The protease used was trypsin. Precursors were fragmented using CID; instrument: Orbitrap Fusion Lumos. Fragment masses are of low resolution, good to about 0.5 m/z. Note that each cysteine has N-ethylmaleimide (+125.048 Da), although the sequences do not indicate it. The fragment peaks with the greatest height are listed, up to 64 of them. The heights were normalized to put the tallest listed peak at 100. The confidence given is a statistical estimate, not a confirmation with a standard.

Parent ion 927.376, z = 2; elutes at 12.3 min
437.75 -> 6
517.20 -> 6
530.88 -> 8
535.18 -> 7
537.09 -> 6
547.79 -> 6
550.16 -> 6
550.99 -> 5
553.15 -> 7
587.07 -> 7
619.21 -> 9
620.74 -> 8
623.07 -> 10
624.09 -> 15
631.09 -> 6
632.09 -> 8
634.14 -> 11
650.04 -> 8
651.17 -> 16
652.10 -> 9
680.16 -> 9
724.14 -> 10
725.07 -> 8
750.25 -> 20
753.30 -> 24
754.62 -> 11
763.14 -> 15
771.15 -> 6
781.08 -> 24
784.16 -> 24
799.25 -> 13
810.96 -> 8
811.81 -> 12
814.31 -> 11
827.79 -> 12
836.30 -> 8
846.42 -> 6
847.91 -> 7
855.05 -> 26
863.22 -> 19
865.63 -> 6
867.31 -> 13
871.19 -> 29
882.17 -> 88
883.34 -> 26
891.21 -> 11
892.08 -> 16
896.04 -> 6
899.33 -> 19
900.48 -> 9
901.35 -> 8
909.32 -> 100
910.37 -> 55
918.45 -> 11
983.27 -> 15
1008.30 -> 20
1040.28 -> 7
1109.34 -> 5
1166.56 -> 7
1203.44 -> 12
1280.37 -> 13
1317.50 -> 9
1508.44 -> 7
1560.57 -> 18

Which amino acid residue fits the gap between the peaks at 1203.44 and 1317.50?
The two peaks differ by 114.06; this matches asparagine (N), residue mass 114.04.

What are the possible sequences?
GSSNCGGGTHGYNNEFK 99%

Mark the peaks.
871.19 (y7); 1008.30 (y8); 1560.57 (b15); 651.17 (y5); 983.27 (b10); 1280.37 (y12); 811.81 (y14 2+); 1203.44 (b12); 634.14 (y5-NH3); 814.31 (y6); 918.45 (p-H2O 2+); 754.62 (y13 2+); 1317.50 (b13); 1508.44 (y13); 1040.28 (b11); 1166.56 (y10); 631.09 (b6); 537.09 (y4); 1109.34 (y9)

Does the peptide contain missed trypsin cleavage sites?
No.